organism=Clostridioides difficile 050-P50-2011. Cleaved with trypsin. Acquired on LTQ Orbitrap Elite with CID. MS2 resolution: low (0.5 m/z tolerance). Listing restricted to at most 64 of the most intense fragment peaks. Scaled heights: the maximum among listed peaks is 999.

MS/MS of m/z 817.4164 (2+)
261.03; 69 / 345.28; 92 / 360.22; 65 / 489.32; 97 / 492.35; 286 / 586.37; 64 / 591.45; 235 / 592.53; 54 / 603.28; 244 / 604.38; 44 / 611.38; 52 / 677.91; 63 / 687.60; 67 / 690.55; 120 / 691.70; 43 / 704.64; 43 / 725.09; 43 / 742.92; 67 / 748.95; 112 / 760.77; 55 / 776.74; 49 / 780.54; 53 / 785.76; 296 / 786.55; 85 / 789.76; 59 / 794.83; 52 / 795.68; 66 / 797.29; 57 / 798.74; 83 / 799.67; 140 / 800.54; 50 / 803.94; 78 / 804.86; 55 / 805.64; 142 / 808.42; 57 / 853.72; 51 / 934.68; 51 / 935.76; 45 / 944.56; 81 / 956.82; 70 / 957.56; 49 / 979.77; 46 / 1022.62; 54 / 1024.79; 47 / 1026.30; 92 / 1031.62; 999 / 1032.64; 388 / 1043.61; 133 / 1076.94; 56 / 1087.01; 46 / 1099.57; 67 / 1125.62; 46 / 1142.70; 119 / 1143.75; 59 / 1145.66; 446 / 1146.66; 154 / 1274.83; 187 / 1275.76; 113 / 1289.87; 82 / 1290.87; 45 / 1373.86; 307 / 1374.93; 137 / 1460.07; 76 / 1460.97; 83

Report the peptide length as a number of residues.
Its length is 14 residues.

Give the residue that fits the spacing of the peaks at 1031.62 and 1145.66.
Gap 114.04: asparagine (N), residue mass 114.04.

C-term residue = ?
R (arginine).

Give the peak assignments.
345.28 y3, 492.35 y4, 591.45 y5, 690.55 y6, 805.64 y7, 934.68 y8, 1031.62 y9, 1145.66 y10, 1274.83 y11, 1373.86 y12, 687.60 y12++, 360.22 b3, 489.32 b4, 603.28 b5, 944.56 b8, 1043.61 b9, 1142.70 b10, 1289.87 b11, 586.37 b5-NH3, 1125.62 b10-NH3, 592.53 y5 M+1, 604.38 b5 M+1, 691.70 y6 M+1, 1032.64 y9 M+1, 1143.75 b10 M+1, 1146.66 y10 M+1, 1275.76 y11 M+1, 1290.87 b11 M+1, 1374.93 y12 M+1

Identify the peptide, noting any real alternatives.
LM(+15.99)VENPEDVVFGLR (almost certain, 99%)